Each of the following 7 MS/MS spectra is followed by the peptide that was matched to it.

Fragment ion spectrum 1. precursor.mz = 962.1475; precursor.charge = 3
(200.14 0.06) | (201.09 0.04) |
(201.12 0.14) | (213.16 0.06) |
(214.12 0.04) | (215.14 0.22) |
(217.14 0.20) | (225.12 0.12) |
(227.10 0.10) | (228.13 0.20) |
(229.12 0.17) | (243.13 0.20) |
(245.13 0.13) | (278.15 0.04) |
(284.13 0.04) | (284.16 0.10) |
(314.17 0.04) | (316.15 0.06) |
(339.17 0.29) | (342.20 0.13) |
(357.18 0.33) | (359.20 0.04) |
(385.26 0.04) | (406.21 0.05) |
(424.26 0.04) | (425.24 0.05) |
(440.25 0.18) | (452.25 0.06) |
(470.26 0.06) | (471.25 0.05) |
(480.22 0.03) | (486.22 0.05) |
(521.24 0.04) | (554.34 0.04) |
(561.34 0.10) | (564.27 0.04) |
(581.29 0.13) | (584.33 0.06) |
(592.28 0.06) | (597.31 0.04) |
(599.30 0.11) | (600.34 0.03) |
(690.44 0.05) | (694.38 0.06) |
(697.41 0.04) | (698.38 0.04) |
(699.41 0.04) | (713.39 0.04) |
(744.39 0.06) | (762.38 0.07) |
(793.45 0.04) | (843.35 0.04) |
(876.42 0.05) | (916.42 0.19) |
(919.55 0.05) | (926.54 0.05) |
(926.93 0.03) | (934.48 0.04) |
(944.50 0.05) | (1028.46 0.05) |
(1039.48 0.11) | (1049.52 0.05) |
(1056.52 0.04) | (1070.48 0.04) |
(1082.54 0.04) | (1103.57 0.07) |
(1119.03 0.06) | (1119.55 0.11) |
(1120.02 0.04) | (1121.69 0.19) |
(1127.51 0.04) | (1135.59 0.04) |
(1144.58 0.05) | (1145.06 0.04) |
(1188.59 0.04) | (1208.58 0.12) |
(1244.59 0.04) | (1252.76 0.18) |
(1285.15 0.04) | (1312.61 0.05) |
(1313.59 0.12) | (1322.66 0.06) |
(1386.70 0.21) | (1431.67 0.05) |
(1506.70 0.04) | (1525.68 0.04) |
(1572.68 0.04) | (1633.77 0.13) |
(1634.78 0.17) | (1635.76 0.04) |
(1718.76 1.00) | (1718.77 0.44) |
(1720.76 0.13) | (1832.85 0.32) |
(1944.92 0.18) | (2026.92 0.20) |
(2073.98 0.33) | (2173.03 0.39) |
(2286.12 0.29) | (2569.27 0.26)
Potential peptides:
1. EINLEIVEILPDGHC(+57.02)LYNAVADQMK 99%
Calculated monoisotopic mass: 2883.4147 Da | Error: +2.1 ppm | Protein match: ubiquitinyl hydrolase 1 (NEMVEDRAFT_v1g90769, A7RRA0) | Taxon: Nematostella vectensis
Fragment assignments: internal-IN-CO (200.14); internal-VE-CO (201.12); internal-IV (213.16); a2 (215.14); b2-H2O (225.12); internal-IN (228.13); internal-VE (229.12); b2 (243.13); y2 (278.15); b3-H2O (339.17); internal-EIV (342.20); b3 (357.18); y3 (406.21); b4-H2O (452.25); b4 (470.26); y4 (521.24); b5-H2O (581.29); y5 (592.28); b5 (599.30); b6-H2O (694.38); y7 (762.38); b7-H2O (793.45); y8 (876.42); y16^2 (916.42); y9 (1039.48); y11 (1312.61); y13 (1506.70); y15 (1718.76); y17 (1944.92); y18 (2073.98); y19 (2173.03); y20 (2286.12)

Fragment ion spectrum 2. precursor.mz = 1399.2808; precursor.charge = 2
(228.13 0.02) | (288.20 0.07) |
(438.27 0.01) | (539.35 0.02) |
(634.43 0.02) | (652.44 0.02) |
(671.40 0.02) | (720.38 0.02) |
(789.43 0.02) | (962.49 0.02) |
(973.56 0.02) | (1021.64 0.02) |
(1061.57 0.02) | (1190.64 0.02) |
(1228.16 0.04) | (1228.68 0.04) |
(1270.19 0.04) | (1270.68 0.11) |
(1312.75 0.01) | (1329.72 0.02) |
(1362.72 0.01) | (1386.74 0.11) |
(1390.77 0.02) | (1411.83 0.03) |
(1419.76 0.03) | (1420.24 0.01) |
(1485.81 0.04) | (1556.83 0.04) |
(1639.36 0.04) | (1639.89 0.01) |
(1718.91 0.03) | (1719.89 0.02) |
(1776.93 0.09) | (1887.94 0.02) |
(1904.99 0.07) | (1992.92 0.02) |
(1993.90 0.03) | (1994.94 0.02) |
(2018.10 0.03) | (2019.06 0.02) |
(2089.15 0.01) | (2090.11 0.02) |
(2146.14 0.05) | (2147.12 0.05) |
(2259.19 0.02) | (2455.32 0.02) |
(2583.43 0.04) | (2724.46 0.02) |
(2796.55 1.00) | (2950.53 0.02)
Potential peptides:
1. LTKPVIGAIQGYAVGGGLELALLC(+57.02)DLR 99%
Calculated monoisotopic mass: 2796.5572 Da | Error: -3.6 ppm | Protein match: Uncharacterized protein (NEMVEDRAFT_v1g175175, A7SWZ6) | Taxon: Nematostella vectensis
Fragment assignments: internal-AVG (228.13); y2 (288.20); b5 (539.35); b6-H2O (634.43); b6 (652.44); y6 (789.43); y8 (973.56); b10 (1021.64); y24^2 (1228.16); b13 (1312.75); y12 (1329.72); y13 (1386.74); precursor-NH3^2 (1390.77); b14 (1411.83); y14 (1485.81); y15 (1556.83); y16 (1719.89); y17 (1776.93); y18-NH3 (1887.94); y18 (1904.99); y19 (2018.10); y21 (2146.14); y22 (2259.19); y24 (2455.32); y25 (2583.43)

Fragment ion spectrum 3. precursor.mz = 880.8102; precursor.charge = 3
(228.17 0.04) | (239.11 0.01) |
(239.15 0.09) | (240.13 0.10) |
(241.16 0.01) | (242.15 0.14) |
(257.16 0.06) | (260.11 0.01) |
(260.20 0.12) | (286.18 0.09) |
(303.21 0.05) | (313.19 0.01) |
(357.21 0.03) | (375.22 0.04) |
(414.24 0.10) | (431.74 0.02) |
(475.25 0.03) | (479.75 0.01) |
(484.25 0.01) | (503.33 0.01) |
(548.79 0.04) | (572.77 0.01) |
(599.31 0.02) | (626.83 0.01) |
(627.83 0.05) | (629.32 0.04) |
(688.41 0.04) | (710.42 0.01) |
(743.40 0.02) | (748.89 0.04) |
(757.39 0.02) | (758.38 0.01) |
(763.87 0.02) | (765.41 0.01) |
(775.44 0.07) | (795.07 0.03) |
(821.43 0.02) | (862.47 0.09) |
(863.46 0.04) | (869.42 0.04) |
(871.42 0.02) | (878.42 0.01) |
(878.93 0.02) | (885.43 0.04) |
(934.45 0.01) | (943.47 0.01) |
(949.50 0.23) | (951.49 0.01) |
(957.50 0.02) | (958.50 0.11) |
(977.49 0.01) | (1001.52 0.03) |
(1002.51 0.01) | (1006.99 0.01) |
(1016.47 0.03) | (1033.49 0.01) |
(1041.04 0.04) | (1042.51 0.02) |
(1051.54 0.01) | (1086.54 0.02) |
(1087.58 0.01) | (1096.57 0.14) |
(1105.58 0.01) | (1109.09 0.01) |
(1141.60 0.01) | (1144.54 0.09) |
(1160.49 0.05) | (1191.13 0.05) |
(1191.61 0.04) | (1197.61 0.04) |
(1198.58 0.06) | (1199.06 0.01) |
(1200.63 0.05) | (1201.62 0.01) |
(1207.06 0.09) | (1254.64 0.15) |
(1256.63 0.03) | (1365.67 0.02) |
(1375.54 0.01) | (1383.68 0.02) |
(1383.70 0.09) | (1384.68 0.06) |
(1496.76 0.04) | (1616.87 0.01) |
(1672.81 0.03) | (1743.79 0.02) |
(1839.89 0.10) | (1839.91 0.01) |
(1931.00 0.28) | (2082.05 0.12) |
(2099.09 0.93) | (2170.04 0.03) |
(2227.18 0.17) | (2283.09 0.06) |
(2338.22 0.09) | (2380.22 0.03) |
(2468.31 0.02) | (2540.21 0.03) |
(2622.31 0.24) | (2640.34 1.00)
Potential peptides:
1. TAIQKPAPAFSGTAVNKHGEFIDLK 90%
Calculated monoisotopic mass: 2639.4071 Da | Error: +0.6 ppm | Protein match: thioredoxin-dependent peroxiredoxin (NEMVEDRAFT_v1g198315, A7RK73) | Taxon: Nematostella vectensis
Fragment assignments: internal-APA (240.13); y2 (260.20); b3 (286.18); internal-AIQ (313.19); y3-H2O (357.21); y3 (375.22); b4 (414.24); y8^2 (479.75); internal-PAPAF (484.25); b13-H2O^2 (626.83); b7 (710.42); y7 (821.43); y18-NH3^2 (957.50); y8 (958.50); y19^2 (1001.52); y20-H2O^2 (1041.04); y21-NH3^2 (1105.58); b23^2 (1191.13); y10 (1200.63); y18 (1931.00); y20-NH3 (2082.05); y20 (2099.09); y21 (2227.18); y22-NH3 (2338.22); y23 (2468.31)

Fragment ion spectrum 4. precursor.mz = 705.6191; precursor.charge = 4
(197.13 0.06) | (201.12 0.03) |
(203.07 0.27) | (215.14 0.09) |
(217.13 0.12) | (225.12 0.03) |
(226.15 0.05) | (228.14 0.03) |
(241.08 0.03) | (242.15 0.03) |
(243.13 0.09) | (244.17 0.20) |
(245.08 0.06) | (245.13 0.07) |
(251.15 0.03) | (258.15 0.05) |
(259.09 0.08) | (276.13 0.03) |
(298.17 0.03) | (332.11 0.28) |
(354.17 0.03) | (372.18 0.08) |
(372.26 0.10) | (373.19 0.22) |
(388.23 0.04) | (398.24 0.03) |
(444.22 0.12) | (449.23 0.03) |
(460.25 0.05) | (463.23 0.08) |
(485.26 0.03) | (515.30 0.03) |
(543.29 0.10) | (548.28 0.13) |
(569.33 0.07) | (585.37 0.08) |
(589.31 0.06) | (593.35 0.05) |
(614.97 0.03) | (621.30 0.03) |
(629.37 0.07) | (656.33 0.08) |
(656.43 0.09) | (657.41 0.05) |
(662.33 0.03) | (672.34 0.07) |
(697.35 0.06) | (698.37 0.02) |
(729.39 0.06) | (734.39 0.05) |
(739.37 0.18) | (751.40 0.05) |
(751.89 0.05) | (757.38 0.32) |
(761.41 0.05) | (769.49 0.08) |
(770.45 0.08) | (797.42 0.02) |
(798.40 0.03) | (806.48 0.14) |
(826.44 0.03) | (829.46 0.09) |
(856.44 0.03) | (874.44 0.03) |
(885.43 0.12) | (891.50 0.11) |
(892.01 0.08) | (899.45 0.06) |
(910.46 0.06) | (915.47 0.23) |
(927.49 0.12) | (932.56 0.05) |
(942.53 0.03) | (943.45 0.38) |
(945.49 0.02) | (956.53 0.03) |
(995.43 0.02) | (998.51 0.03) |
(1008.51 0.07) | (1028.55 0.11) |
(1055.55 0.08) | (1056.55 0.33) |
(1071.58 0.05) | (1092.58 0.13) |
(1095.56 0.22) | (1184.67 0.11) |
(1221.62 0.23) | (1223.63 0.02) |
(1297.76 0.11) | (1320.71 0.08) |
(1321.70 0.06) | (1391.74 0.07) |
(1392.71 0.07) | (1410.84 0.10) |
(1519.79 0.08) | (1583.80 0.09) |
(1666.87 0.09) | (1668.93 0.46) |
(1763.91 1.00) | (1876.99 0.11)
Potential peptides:
1. LREEQTWLPFQAVEC(+57.02)YLANVKPK 99%
Calculated monoisotopic mass: 2818.4476 Da | Error: -0.1 ppm | Protein match: Tudor domain-containing protein (NEMVEDRAFT_v1g214512, A7SMF2) | Taxon: Nematostella vectensis
Fragment assignments: y2-H2O (226.15); y2 (244.17); y3 (372.26); internal-PFQ (373.19); internal-LANV (398.24); internal-PFQA (444.22); b7-H2O^2 (463.23); internal-PFQAV (543.29); y5 (585.37); b5 (656.33); internal-PFQAVE (672.34); a6 (729.39); b6-H2O (739.37); y13-H2O^2 (751.40); y13-NH3^2 (751.89); b6 (757.38); y7 (769.49); a7 (915.47); y8 (932.56); b7 (943.45); a8 (1028.55); b8 (1056.55); y9 (1092.58); y10 (1221.62); y11 (1320.71); y12 (1391.74); y13 (1519.79); y14 (1666.87); y15 (1763.91); y16 (1876.99)

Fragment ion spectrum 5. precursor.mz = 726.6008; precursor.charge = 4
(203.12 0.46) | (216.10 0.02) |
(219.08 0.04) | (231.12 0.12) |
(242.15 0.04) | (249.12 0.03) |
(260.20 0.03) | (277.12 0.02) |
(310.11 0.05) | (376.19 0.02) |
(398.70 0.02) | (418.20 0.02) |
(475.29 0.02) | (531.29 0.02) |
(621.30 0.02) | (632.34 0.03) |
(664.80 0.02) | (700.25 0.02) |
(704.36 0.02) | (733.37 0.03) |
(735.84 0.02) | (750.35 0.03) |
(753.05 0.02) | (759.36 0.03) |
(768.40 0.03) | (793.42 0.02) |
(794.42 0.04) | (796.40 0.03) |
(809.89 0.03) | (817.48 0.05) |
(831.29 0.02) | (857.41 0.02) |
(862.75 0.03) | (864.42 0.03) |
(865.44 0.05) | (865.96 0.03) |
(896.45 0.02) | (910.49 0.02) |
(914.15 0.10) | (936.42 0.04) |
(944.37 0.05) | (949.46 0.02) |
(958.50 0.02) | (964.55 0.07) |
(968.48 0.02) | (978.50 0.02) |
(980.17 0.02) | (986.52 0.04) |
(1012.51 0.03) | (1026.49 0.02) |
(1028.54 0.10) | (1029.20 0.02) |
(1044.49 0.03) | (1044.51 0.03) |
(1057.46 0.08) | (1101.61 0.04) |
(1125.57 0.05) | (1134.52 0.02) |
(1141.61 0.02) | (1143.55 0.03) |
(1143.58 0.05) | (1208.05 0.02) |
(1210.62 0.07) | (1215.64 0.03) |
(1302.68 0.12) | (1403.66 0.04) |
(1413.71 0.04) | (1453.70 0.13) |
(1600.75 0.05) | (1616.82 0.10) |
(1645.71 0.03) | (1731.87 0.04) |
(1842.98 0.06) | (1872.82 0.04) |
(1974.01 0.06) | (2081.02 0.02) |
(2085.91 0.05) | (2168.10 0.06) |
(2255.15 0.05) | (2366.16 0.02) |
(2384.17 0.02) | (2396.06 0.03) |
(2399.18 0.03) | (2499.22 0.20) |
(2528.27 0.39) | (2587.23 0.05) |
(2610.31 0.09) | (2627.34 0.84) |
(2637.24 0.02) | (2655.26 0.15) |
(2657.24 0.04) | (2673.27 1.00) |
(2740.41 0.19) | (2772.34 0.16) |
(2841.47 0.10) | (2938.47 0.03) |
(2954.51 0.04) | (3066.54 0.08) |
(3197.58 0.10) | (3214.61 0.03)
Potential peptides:
1. MVSSDESGHMIIWQSGGHFTQLSQIK 99%
Calculated monoisotopic mass: 2902.3742 Da | Error: -0.0 ppm | Protein match: WD repeat-containing protein 54 beta-propeller domain-containing protein (NEMVEDRAFT_v1g166198, A7S438) | Taxon: Nematostella vectensis
Fragment assignments: a2 (203.12); internal-QS (216.10); b2 (231.12); internal-QL (242.15); internal-FT (249.12); y2 (260.20); y4 (475.29); y18^3 (704.36); y7 (817.48); y23^3 (862.75); y8 (964.55); y17-H2O^2 (978.50); y9 (1101.61); y10-NH3 (1141.61); y11 (1215.64); y12 (1302.68); y13-NH3 (1413.71); y14 (1616.82); y16 (1842.98); y17 (1974.01); y19 (2168.10); y20 (2255.15); y21-H2O (2366.16); y21 (2384.17); y22 (2499.22); y24-H2O (2655.26); y24 (2673.27); y25 (2772.34)

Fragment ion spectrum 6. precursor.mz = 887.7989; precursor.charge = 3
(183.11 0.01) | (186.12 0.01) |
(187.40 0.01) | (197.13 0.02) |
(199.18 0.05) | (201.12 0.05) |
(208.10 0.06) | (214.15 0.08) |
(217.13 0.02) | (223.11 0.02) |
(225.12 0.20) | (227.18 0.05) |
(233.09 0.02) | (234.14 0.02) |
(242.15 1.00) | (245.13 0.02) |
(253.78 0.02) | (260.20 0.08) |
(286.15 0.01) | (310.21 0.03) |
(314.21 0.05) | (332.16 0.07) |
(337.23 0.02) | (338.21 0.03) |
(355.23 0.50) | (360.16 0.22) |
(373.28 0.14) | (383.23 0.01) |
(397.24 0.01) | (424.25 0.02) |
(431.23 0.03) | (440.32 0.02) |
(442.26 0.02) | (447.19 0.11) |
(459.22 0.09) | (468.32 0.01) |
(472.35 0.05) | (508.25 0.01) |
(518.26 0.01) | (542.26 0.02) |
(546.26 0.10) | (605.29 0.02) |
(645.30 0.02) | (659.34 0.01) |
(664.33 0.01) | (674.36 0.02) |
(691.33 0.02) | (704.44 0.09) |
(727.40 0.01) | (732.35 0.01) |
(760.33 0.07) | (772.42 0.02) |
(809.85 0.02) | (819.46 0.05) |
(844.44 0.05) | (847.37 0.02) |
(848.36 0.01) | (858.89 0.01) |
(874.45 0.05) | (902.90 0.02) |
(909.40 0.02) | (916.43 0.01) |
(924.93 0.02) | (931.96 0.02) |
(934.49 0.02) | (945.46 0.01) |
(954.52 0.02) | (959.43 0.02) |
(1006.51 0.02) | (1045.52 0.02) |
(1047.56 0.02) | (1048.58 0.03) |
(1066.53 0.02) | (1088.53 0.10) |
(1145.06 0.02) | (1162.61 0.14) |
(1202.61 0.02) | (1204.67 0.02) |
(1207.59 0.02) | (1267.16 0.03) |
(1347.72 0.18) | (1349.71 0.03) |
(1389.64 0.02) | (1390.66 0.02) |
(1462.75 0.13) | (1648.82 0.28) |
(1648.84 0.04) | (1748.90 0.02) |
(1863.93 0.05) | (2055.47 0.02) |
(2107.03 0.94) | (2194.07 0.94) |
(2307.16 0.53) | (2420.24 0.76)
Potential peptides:
1. LQLLSPFDVWDGKDLDDMTVLIK 99%
Calculated monoisotopic mass: 2660.3771 Da | Error: -0.9 ppm | Protein match: aconitate hydratase (NEMVEDRAFT_v1g179073, A7RKR4) | Taxon: Nematostella vectensis
Fragment assignments: internal-LS-H2O (183.11); internal-GK (186.12); internal-LL-CO (199.18); internal-LS (201.12); a2 (214.15); internal-PF-CO (217.13); b2-NH3 (225.12); internal-LL (227.18); b2 (242.15); internal-PF (245.13); y2 (260.20); internal-VW (286.15); internal-LLS (314.21); internal-SPF (332.16); b3-H2O (337.23); b3-NH3 (338.21); b3 (355.23); internal-PFD (360.16); y3 (373.28); a4 (440.32); internal-QLLS (442.26); internal-SPFD (447.19); internal-PFDV (459.22); b4 (468.32); y4 (472.35); internal-PFDVW (645.30); y12^2 (674.36); y6 (704.44); internal-PFDVWD (760.33); y7 (819.46); y15^2 (874.45); y16^2 (931.96); y8 (934.49); y18-NH3^2 (1045.52); y9 (1047.56); y19-H2O^2 (1088.53); b20^2 (1145.06); y10 (1162.61); y12 (1347.72); y13 (1462.75); y14 (1648.82); y18 (2107.03); y19 (2194.07); y20 (2307.16); y21 (2420.24)

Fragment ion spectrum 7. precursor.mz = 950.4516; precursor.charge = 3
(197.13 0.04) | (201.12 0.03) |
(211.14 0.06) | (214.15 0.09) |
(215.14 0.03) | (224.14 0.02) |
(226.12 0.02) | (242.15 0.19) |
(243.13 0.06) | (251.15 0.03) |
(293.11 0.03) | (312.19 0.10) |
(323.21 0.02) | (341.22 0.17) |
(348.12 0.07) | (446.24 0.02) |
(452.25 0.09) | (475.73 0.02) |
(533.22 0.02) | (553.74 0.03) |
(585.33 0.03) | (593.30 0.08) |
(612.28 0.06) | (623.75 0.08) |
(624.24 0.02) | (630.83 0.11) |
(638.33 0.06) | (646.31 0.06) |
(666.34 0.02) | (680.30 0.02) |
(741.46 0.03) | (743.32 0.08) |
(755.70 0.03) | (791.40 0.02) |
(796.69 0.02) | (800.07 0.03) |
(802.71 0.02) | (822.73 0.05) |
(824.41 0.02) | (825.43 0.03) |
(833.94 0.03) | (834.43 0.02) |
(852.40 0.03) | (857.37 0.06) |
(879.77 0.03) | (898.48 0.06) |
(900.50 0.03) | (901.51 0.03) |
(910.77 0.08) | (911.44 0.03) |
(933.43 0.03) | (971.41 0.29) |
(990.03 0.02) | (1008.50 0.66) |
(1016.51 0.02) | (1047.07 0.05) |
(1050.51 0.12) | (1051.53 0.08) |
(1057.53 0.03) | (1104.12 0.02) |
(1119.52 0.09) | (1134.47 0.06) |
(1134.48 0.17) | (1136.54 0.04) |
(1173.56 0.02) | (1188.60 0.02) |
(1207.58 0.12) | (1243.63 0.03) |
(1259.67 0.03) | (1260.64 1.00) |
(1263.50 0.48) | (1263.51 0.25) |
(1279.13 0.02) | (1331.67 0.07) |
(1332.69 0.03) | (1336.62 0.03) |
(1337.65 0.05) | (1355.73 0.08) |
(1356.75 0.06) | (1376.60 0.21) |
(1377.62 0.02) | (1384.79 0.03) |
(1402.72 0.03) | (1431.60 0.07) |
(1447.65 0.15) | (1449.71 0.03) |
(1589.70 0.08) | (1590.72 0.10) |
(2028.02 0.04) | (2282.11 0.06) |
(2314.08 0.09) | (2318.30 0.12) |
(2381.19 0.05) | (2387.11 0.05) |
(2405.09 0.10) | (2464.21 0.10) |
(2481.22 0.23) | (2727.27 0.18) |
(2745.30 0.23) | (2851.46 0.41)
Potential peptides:
1. HLETMMNNYELAAAPITPQMFGNAGK 99%
Calculated monoisotopic mass: 2848.3346 Da | Error: -0.6 ppm | Protein match: Sterol carrier protein 2 (NEMVEDRAFT_v1g207642, A7S6P2) | Taxon: Nematostella vectensis
Fragment assignments: b2 (251.15); internal-PIT (312.19); y5 (446.24); y6 (593.30); b5 (612.28); b10-NH3^2 (623.75); y12^2 (630.83); y13^2 (666.34); b11-NH3^2 (680.30); b6 (743.32); y8 (852.40); b7 (857.37); b8 (971.41); y10 (1050.51); y21^2 (1119.52); b9 (1134.48); y12-NH3 (1243.63); y12 (1260.64); b10 (1263.51); y13 (1331.67); b11 (1376.60); y14 (1402.72); b12 (1447.65); b14 (1589.70); b21-NH3 (2387.11)

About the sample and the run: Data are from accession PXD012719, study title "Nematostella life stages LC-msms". Taxon: Nematostella vectensis. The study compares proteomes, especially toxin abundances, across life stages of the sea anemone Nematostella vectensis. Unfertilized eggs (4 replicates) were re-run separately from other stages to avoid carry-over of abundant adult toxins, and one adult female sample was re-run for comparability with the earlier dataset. Peptides were generated by digestion with trypsin. Instrument = Q Exactive. The software merged each recognised isotope cluster into one peak at charge 1.